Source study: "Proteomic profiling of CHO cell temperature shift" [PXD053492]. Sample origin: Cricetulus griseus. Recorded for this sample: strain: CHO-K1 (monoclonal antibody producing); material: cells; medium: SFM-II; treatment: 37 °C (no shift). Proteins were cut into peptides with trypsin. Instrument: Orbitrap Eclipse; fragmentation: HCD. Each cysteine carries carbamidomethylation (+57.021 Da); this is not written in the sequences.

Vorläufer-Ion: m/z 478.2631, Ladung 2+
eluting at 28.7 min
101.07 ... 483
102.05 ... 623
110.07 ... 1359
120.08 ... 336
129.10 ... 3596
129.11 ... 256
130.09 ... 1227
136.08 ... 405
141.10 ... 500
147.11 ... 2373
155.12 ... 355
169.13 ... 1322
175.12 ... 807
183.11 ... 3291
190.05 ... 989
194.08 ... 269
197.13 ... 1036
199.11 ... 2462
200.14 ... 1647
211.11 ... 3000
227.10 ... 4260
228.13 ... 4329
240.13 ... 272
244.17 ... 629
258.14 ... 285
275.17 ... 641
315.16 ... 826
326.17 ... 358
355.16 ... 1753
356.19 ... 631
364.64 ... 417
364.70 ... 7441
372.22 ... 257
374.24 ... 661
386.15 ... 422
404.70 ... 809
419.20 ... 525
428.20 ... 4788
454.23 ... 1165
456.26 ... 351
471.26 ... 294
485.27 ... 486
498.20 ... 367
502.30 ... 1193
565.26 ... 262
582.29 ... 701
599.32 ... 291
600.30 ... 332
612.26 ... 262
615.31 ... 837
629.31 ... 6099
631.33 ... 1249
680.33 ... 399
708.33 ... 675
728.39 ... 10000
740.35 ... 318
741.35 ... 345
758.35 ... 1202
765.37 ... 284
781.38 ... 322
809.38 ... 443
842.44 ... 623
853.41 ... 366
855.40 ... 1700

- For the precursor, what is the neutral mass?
  954.512 Da [(m/z − 1.00728) × 2].

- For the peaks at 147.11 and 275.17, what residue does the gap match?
  Difference 128.06, in line with glutamine (Q) (residue mass 128.06).

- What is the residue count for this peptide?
  8 residues long.

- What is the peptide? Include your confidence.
  LNPEQVQK
ID confidence: very strong, 99%

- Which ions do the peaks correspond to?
  147.11 y1
275.17 y2
374.24 y3
502.30 y4
728.39 y6
364.70 y6 2+
842.44 y7
228.13 b2
454.23 b4
582.29 b5
129.10 y1-H2O
130.09 y1-NH3
258.14 y2-NH3
485.27 y4-NH3
356.19 y6-NH3 2+
211.11 b2-NH3
565.26 b5-NH3
200.14 a2
199.11 internal PE-CO
227.10 internal PE
355.16 internal PEQ
101.07 imm Q
102.05 imm E
Probably mixed in: VPEPCQPK, charge 2, m/z 477.74; its peaks: b2 197.13, y2 244.17, b3 326.17, y5 629.31, y6 758.35, y7 855.40